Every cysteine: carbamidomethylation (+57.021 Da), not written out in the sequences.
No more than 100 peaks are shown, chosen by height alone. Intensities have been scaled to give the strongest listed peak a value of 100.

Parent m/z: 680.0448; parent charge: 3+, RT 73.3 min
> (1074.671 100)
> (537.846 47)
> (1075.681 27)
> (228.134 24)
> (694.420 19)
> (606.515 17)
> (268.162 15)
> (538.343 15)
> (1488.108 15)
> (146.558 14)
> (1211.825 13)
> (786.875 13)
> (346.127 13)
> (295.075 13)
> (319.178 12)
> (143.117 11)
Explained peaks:
  1074.67 y10
  537.85 y10++
  228.13 b3 +VAG
  143.12 a2
  346.13 int EDT
  538.34 y10++ M+1
  1075.68 y10 M+1
Leading candidate: VAGLMEDTFPGLLGLHVLR, tentative

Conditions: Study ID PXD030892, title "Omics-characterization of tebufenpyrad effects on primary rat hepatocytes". Origin (species): Rattus norvegicus. Cleaved with trypsin. The mass spectrometer was Q Exactive.